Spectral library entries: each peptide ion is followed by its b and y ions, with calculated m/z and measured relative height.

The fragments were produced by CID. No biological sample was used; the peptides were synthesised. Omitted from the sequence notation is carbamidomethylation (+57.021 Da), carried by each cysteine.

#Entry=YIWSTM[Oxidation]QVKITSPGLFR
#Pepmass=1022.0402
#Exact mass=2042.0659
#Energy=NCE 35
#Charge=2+
463.23 | 8% <b3>
550.27 | 8% <b4>
589.35 | 54% <y5>
623.37 | 8% <y11(2+)>
676.38 | 62% <y6>
747.41 | 15% <y13(2+)>
777.43 | 92% <y7>
790.93 | 23% <y14(2+)>
804.91 | 8% <b14(2+)>
883.97 | 69% <y15(2+)>
890.51 | 100% <y8>
926.41 | 23% <b7>
934.98 | 8% <b16(2+)>
940.51 | 8% <y16(2+)>
1117.67 | 38% <y10>
1245.73 | 31% <y11>
1266.66 | 23% <b10>
1367.70 | 15% <b11>
1392.77 | 15% <y12>
1454.73 | 15% <b12>
1493.81 | 8% <y13>
1580.85 | 8% <y14>

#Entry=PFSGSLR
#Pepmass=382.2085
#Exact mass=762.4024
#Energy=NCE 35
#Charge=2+
245.13 | 33% <b2>
332.16 | 6% <b3>
333.68 | 2% <y6(2+)>
375.24 | 2% <y3>
432.26 | 10% <y4>
519.29 | 100% <y5>
666.36 | 20% <y6>

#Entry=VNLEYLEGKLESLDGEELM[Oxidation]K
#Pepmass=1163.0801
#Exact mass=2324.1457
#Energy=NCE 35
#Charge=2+
407.23 | 7% <y3>
456.25 | 7% <b4>
536.27 | 20% <y4>
619.31 | 7% <b5>
640.31 | 7% <y11(2+)>
665.32 | 7% <y5>
688.36 | 7% <b12(2+)>
704.36 | 7% <y12(2+)>
722.34 | 73% <y6>
732.39 | 13% <b6>
744.90 | 3% <b13(2+)>
797.39 | 7% <y14(2+)>
802.41 | 7% <b14(2+)>
830.93 | 10% <b15(2+)>
837.37 | 27% <y7>
853.93 | 3% <y15(2+)>
861.44 | 20% <b7>
895.45 | 13% <b16(2+)>
918.46 | 10% <b8>
935.46 | 13% <y16(2+)>
950.45 | 17% <y8>
959.97 | 7% <b17(2+)>
999.98 | 20% <y17(2+)>
1016.51 | 10% <b18(2+)>
1037.48 | 67% <y9>
1046.55 | 23% <b9>
1056.52 | 30% <y18(2+)>
1090.03 | 33% <b19(2+)>
1113.55 | 10% <y19(2+)>
1279.61 | 60% <y11>
1288.68 | 57% <b11>
1375.71 | 13% <b12>
1407.70 | 20% <y12>
1464.73 | 77% <y13>
1488.79 | 20% <b13>
1593.77 | 30% <y14>
1603.82 | 100% <b14>
1660.84 | 7% <b15>
1706.85 | 27% <y15>
1789.89 | 13% <b16>
1869.92 | 7% <y16>
1918.93 | 10% <b17>

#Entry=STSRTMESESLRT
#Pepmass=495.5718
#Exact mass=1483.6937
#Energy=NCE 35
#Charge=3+
189.09 | 9% <b2>
238.65 | 2% <y4(2+)>
276.12 | 14% <b3>
303.17 | 5% <y5(2+)>
332.66 | 6% <b6(2+)>
346.68 | 17% <y6(2+)>
389.25 | 18% <y3>
397.18 | 15% <b7(2+)>
411.20 | 5% <y7(2+)>
432.22 | 14% <b4>
440.70 | 15% <b8(2+)>
476.28 | 100% <y4>
505.22 | 9% <b9(2+)>
533.27 | 5% <b5>
548.73 | 17% <b10(2+)>
605.33 | 31% <y5>
648.81 | 94% <y11(2+)>
664.31 | 11% <b6>
683.33 | 43% <b12(2+)>
692.36 | 32% <y6>
699.34 | 3% <y12(2+)>
793.35 | 17% <b7>
821.40 | 9% <y7>
880.38 | 6% <b8>

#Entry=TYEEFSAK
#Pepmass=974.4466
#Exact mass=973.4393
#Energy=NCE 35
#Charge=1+
305.18 | 33% <y3>
394.16 | 17% <b3>
452.25 | 100% <y4>
523.20 | 46% <b4>
581.29 | 93% <y5>
670.27 | 20% <b5>
710.34 | 69% <y6>
757.30 | 17% <b6>
828.34 | 22% <b7>
873.40 | 14% <y7>

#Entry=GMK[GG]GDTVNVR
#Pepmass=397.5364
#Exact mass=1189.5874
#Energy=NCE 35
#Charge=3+
137.60 | 3% <y2(2+)>
175.12 | 5% <y1>
189.07 | 4% <b2>
194.62 | 2% <y3(2+)>
244.62 | 6% <b4(2+)>
274.19 | 8% <y2>
294.68 | 6% <y5(2+)>
302.13 | 5% <b5(2+)>
352.66 | 28% <b6(2+)>
388.23 | 100% <y3>
402.19 | 3% <b7(2+)>
431.21 | 5% <b3>
459.21 | 2% <b8(2+)>
487.30 | 15% <y4>
488.23 | 3% <b4>
501.77 | 24% <y8(2+)>
588.35 | 2% <y5>
603.26 | 10% <b5>
703.37 | 3% <y6>
704.30 | 7% <b6>
803.37 | 1% <b7>

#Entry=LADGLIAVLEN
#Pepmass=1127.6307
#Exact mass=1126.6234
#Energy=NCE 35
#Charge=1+
357.18 | 2% <b4>
470.26 | 6% <b5>
474.26 | 1% <y4>
545.29 | 8% <y5>
583.34 | 6% <b6>
654.38 | 17% <b7>
658.38 | 2% <y6>
753.45 | 100% <b8>
771.46 | 2% <y7>
828.48 | 2% <y8>
866.53 | 57% <b9>
943.51 | 3% <y9>
995.58 | 99% <b10>
1014.55 | 1% <y10>

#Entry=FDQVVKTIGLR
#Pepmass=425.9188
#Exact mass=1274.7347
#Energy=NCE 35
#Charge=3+
175.12 | 4% <y1>
229.66 | 4% <y4(2+)>
263.10 | 26% <b2>
280.18 | 7% <y5(2+)>
288.20 | 4% <y2>
344.23 | 26% <y6(2+)>
345.22 | 100% <y3>
359.20 | 6% <b6(2+)>
391.16 | 13% <b3>
393.76 | 32% <y7(2+)>
409.72 | 7% <b7(2+)>
443.30 | 37% <y8(2+)>
458.31 | 24% <y4>
466.27 | 9% <b8(2+)>
490.23 | 15% <b4>
507.33 | 90% <y9(2+)>
559.36 | 34% <y5>
564.84 | 65% <y10(2+)>
589.30 | 25% <b5>
687.45 | 4% <y6>
717.39 | 6% <b6>
786.52 | 3% <y7>
818.44 | 8% <b7>

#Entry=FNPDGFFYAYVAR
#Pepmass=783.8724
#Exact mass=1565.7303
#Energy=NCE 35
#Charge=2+
262.12 | 4% <b2>
345.22 | 2% <y3>
508.29 | 4% <y4>
579.32 | 4% <y5>
653.32 | 100% <y11(2+)>
678.29 | 5% <b6>
710.34 | 2% <y12(2+)>
742.39 | 7% <y6>
825.36 | 2% <b7>
889.46 | 12% <y7>
988.42 | 1% <b8>
1036.53 | 2% <y8>
1059.46 | 2% <b9>
1093.55 | 5% <y9>
1208.57 | 1% <y10>
1222.52 | 1% <b10>
1305.63 | 20% <y11>

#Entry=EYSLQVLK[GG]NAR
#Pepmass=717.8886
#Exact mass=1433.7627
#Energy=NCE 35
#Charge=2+
246.16 | 9% <y2>
293.11 | 4% <b2>
358.21 | 3% <y5(2+)>
360.20 | 55% <y3>
380.15 | 8% <b3>
471.78 | 11% <y7(2+)>
493.23 | 5% <b4>
528.32 | 11% <y8(2+)>
571.84 | 56% <y9(2+)>
595.31 | 2% <b9(2+)>
602.34 | 100% <y4>
621.29 | 9% <b5>
630.83 | 1% <b10(2+)>
653.37 | 13% <y10(2+)>
814.49 | 95% <y6>
833.44 | 15% <b7>
942.55 | 67% <y7>
1055.63 | 14% <y8>
1075.58 | 22% <b8>
1142.66 | 13% <y9>
1189.62 | 6% <b9>
1260.66 | 16% <b10>

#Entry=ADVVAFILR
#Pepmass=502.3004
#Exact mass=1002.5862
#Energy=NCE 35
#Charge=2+
175.12 | 14% <y1>
187.07 | 7% <b2>
286.14 | 34% <b3>
288.20 | 28% <y2>
385.21 | 45% <b4>
401.29 | 28% <y3>
409.27 | 21% <y7(2+)>
456.25 | 52% <b5>
466.78 | 7% <y8(2+)>
548.36 | 66% <y4>
603.31 | 21% <b6>
619.39 | 100% <y5>
716.40 | 17% <b7>
718.46 | 55% <y6>
817.53 | 14% <y7>
829.48 | 17% <b8>

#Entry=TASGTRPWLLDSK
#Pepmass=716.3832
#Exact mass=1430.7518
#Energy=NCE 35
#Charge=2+
234.14 | 19% <y2>
349.17 | 8% <y3>
462.26 | 9% <y4>
485.76 | 2% <b9(2+)>
542.30 | 2% <b10(2+)>
558.31 | 2% <y9(2+)>
574.29 | 13% <b6>
575.34 | 7% <y5>
586.82 | 3% <y10(2+)>
599.81 | 2% <b11(2+)>
630.34 | 19% <y11(2+)>
643.33 | 3% <b12(2+)>
665.86 | 5% <y12(2+)>
671.35 | 3% <b7>
857.43 | 9% <b8>
858.47 | 18% <y7>
970.51 | 22% <b9>
1014.57 | 2% <y8>
1083.59 | 30% <b10>
1115.62 | 2% <y9>
1172.64 | 2% <y10>
1198.62 | 100% <b11>
1259.67 | 5% <y11>
1285.65 | 14% <b12>

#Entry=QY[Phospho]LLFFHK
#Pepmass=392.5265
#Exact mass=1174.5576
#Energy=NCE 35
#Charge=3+
142.59 | 2% <y2(2+)>
147.11 | 13% <y1>
216.12 | 29% <y3(2+)>
284.17 | 15% <y2>
289.66 | 75% <y4(2+)>
346.20 | 19% <y5(2+)>
372.10 | 4% <b2>
402.74 | 7% <y6(2+)>
431.24 | 100% <y3>
485.18 | 8% <b3>
515.23 | 35% <b7(2+)>
524.26 | 23% <y7(2+)>
578.31 | 47% <y4>
598.26 | 27% <b4>
691.39 | 1% <y5>
745.33 | 4% <b5>

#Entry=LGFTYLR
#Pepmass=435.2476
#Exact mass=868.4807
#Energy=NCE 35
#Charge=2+
171.11 | 27% <b2>
175.12 | 10% <y1>
288.20 | 19% <y2>
318.18 | 22% <b3>
350.19 | 87% <y5(2+)>
378.71 | 7% <y6(2+)>
419.23 | 21% <b4>
451.27 | 64% <y3>
552.31 | 100% <y4>
582.29 | 7% <b5>
695.38 | 6% <b6>
699.38 | 87% <y5>
756.40 | 60% <y6>